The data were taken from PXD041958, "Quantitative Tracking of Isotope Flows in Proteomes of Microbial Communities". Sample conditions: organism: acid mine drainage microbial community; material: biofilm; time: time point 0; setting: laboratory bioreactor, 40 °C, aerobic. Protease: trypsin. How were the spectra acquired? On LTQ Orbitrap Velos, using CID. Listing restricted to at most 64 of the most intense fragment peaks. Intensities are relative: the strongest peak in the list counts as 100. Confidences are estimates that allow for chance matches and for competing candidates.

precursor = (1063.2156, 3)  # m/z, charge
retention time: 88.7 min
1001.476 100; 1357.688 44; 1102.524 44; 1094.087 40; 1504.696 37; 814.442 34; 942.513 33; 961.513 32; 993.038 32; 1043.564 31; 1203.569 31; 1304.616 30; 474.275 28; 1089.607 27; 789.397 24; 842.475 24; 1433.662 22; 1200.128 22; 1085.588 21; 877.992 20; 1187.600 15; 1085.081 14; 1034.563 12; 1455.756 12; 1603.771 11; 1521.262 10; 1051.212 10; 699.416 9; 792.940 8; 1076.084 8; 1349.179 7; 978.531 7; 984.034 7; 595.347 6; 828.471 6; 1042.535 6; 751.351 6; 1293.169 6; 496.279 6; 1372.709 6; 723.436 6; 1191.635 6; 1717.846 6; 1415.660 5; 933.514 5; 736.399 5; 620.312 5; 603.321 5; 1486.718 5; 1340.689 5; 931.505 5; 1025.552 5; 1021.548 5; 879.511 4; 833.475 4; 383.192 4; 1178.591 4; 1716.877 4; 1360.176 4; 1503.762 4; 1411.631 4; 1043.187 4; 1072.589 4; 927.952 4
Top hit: TLSQIRDFKPGEVLVAETTTPDWEPVMK (99%)
PTMs: none
Chemical formula: C143H227N35O45S
Monoisotopic mass: 3186.6271 Da
Precursor mass error: -0.7 ppm
Observed mass: 3186.625 Da
Order not shown by the fragments: T1-R6, P10-E12, P21-D22, P25-V26
Fragment assignments:
1001.476 100 "y8"; 1357.688 44 "b24++"; 1102.524 44 "y9"; 1094.087 40 "b20++"; 1504.696 37 "y13"; 814.442 34 "b7"; 942.513 33 "b17++"; 961.513 32 "b8"; 993.038 32 "b18++"; 1043.564 31 "b19++"; 1203.569 31 "y10"; 1304.616 30 "y11"; 474.275 28 "y4"; 1089.607 27 "b9"; 789.397 24 "y6"; 842.475 24 "b15++"; 1433.662 22 "y12"; 1200.128 22 "b22++"; 1085.588 21 "b20-H2O++ isotope"; 877.992 20 "b16++"; 1187.600 15 "y21++"; 1085.081 14 "b20-H2O++"; 1034.563 12 "b19-H2O++"; 1455.756 12 "b26++"; 1603.771 11 "y14"; 1521.262 10 "b27++"; 1051.212 10 "unassigned"; 699.416 9 "b6"; 792.940 8 "b14++"; 1076.084 8 "unassigned"; 1349.179 7 "b24-NH3++"; 978.531 7 "unassigned"; 984.034 7 "b18-H2O++"; 595.347 6 "internal-PGEVLV"; 828.471 6 "unassigned"; 1042.535 6 "unassigned"; 751.351 6 "unassigned"; 1293.169 6 "b23++"; 496.279 6 "internal-PGEVL"; 1372.709 6 "b12"; 723.436 6 "unassigned"; 1191.635 6 "unassigned"; 1717.846 6 "unassigned"; 1415.660 5 "y12-H2O"; 933.514 5 "b17-H2O++"; 736.399 5 "b13++"; 620.312 5 "unassigned"; 603.321 5 "y5"; 1486.718 5 "unassigned"; 1340.689 5 "unassigned"; 931.505 5 "unassigned"; 1025.552 5 "unassigned"; 1021.548 5 "unassigned"; 879.511 4 "unassigned"; 833.475 4 "b15-H2O++"; 383.192 4 "internal-PGEV"; 1178.591 4 "y21-H2O++"; 1716.877 4 "unassigned"; 1360.176 4 "unassigned"; 1503.762 4 "unassigned"; 1411.631 4 "unassigned"; 1043.187 4 "unassigned"; 1072.589 4 "b9-NH3"; 927.952 4 "unassigned"